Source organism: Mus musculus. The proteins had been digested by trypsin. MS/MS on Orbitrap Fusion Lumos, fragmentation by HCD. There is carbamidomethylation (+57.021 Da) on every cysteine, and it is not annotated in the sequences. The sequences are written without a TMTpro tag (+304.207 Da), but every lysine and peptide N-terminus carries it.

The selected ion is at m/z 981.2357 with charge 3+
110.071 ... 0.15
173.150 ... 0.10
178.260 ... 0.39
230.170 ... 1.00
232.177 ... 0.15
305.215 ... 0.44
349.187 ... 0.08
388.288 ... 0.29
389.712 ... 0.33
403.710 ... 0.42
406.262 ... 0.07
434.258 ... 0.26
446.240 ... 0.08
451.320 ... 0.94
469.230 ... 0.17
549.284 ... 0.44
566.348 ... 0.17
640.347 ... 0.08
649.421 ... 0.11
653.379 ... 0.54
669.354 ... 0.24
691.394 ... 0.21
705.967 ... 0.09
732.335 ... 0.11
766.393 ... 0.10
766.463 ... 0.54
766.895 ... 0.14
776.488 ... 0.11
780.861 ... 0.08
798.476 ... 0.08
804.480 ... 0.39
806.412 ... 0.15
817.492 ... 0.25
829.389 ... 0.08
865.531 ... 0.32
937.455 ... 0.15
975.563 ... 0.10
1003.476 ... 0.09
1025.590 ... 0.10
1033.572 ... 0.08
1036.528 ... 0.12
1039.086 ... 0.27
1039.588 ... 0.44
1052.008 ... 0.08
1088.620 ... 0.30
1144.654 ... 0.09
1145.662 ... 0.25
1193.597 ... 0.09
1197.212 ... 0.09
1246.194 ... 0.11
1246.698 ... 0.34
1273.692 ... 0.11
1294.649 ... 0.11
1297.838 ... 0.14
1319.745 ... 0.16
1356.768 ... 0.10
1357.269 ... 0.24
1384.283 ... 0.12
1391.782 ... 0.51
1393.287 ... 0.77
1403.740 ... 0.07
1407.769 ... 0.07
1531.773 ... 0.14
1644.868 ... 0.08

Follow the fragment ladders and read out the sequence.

With m/z 981.2357 and charge 3+, the precursor has a neutral mass of 2940.685 Da.

y ladder (C-terminus first), start = water + proton (19.018):
y1 451.320: +432.302 = K(+304.21)
y2 566.348: +115.028 = D
y3 653.379: +87.031 = S
y4 766.463: +113.084 = L/I
y5 865.531: +99.068 = V
y6 1297.838: +432.307 = K(+304.21)
How far from the last y ion to MH+? 1643.85 = a gap that this step does not resolve

Take a proton (1.007) as the start and read the b series from the N-terminus:
b1 434.258: +433.251 = E with the terminal +304.21
b2 549.284: +115.026 = D
b4 1144.654: +595.370 = perhaps K(+304.21) + Y (order unknown)
b5 1273.692: +129.038 = E
b7 1531.773: +258.081 = a gap consistent with E + E
b8 1644.868: +113.095 = L/I

Result: ED[595.370]E[258.081]LKVLSDK, incomplete where a mass is shown. Each L may be isoleucine.

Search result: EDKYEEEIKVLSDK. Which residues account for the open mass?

- K[TMTpro]Y: calculated 595.365, observed 595.370
- EE: calculated 258.085, observed 258.081
The peptide's calculated mass is 2940.680 Da.

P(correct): 0.99
Interpreted peaks:
y1+ 451.320
y4+ 766.463
y3+ 653.379
tag ion 305.215
b9++ iso1 1039.588
b2+ 549.284
EEIK internal 804.480
y5+ 865.531
b10++ 1088.620
b9++ 1039.086
b1+ 434.258
y2+ 566.348
y6+ 1297.838
b7+ 1531.773
b7++ iso1 766.895
y6++ 649.421
b5+ 1273.692
b13++ 1246.194
parent-NH3+++ 975.563
b7++ 766.393
b4+ 1144.654
y7++ 705.967
y12++ 1197.212
y12+++ 798.476
b8+ 1644.868
a1+ 406.262